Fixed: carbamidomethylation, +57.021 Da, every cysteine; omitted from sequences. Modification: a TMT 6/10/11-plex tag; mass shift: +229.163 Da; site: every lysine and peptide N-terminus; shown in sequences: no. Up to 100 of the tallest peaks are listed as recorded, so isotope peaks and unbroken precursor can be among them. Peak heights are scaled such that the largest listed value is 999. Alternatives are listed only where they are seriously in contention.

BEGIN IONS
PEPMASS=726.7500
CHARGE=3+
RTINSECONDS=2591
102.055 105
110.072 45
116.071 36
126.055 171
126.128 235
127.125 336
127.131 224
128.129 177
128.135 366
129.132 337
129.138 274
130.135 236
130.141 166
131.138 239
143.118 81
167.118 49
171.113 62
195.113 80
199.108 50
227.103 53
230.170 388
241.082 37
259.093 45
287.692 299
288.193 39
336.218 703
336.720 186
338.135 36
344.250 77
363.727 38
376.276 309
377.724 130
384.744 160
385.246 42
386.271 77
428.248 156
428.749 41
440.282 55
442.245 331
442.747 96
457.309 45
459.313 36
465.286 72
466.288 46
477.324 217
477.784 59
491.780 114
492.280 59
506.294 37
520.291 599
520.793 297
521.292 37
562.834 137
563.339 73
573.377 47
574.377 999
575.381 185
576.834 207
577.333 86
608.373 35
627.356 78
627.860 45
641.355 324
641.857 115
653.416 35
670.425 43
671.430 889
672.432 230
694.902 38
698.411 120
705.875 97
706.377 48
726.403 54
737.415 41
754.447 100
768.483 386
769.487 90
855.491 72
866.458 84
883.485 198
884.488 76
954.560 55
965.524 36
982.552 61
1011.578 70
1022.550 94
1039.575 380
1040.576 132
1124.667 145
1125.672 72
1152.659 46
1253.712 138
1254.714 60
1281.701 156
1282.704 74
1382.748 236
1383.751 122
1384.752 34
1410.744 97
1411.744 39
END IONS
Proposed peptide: RAPAEEVGIEEPPPTK
How sure: 99%
Cleavages seen: 13 of 15
Observed mass: 2177.228 Da
Residues whose order the peaks leave open: P3-E5
Labelled peaks:
mz,ion
102.055,E immonium
126.128,tag reporter
127.125,tag reporter
127.131,tag reporter
128.129,tag reporter
128.135,tag reporter
129.132,tag reporter
129.138,tag reporter
130.135,tag reporter
130.141,tag reporter
131.138,tag reporter
143.118,internal GI-CO
167.118,internal PP-CO
171.113,internal GI
195.113,internal PP
199.108,internal PT
227.103,internal EP
230.170,cleaved tag
241.082,internal EE-H2O
259.093,internal EE
287.692,y3²⁺
288.193,y3²⁺ 13C
336.218,y4²⁺
336.720,y4²⁺ 13C
376.276,y1
377.724,b5²⁺
384.744,y5²⁺
385.246,y5²⁺ 13C
386.271,b1
440.282,b2-NH3
442.245,b6²⁺
442.747,b6²⁺ 13C
457.309,b2
459.313,y2-H2O
477.324,y2
491.780,b7²⁺
492.280,b7²⁺ 13C
520.291,b8²⁺
520.793,b8²⁺ 13C
521.292,b8²⁺ 13C2
574.377,y3
575.381,y3 13C
576.834,b9²⁺
577.333,b9²⁺ 13C
608.373,b4-NH3
641.355,b10²⁺
641.857,b10²⁺ 13C
653.416,y4-H2O
671.430,y4
672.432,y4 13C
705.875,b11²⁺
706.377,b11²⁺ 13C
737.415,b5-NH3
754.447,b5
768.483,y5
769.487,y5 13C
855.491,a6
866.458,b6-NH3
883.485,b6
884.488,b6 13C
954.560,a7
965.524,b7-NH3
982.552,b7
1011.578,a8
1022.550,b8-NH3
1039.575,b8
1040.576,b8 13C
1124.667,a9
1125.672,a9 13C
1152.659,b9
1253.712,a10
1254.714,a10 13C
1281.701,b10
1282.704,b10 13C
1382.748,a11
1383.751,a11 13C
1384.752,a11 13C2
1410.744,b11
1411.744,b11 13C

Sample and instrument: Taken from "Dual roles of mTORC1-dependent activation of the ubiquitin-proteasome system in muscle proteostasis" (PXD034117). Organism(s): Mus musculus. Recorded for this sample: material: skeletal muscle. The proteins had been digested by trypsin. Run on Q Exactive HF.